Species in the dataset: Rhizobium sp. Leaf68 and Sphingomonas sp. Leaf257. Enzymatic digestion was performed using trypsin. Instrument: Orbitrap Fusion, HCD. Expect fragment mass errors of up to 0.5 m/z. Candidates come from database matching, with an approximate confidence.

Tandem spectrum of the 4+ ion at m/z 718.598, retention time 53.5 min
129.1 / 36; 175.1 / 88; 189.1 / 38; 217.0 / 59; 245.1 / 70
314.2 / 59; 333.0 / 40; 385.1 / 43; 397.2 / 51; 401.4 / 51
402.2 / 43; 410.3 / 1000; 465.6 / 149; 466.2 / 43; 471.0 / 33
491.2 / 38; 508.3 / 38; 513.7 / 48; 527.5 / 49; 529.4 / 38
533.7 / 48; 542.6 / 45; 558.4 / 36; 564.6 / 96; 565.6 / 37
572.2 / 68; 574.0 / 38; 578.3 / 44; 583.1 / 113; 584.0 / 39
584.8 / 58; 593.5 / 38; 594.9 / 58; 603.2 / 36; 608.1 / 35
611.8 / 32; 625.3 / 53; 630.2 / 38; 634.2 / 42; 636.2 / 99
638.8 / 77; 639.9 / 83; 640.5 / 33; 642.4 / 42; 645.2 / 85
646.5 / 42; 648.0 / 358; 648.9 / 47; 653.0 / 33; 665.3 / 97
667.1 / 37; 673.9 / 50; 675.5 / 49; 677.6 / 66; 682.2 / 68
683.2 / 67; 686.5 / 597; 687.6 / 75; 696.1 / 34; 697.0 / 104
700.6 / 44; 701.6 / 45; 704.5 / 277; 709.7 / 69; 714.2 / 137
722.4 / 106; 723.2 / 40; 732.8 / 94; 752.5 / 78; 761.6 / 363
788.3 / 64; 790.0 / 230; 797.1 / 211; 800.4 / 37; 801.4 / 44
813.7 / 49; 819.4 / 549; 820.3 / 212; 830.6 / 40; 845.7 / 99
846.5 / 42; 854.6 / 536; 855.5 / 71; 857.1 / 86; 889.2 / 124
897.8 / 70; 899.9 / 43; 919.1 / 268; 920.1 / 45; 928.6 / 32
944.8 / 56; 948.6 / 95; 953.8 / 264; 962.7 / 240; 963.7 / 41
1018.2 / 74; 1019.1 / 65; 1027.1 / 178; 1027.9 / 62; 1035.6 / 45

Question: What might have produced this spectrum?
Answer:
#1 EPRPDRPSFLVINADESEPGSC(cam)KDR | almost certain

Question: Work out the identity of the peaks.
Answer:
y7++ 410.3
y7 819.4
b15++ 854.6
b13++ 761.6
b11++ 648.0
b12++ 704.5
b16++ 919.1
b17-H2O++ 953.8
b17++ 962.7
y7 isotope 820.3
b14++ 797.1
b18++ 1027.1
parent-H2O++++ 714.2
y10++ 583.1
y6 722.4
b15-H2O++ 845.7
y5 665.3
y8 948.6
y13++ 732.8
y1 175.1
y9 1035.6
y6 isotope 723.2

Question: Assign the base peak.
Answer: The ion observed at m/z 410.3 is y7++. It represents the last 7 residues (PGSCKDR), charge 2+.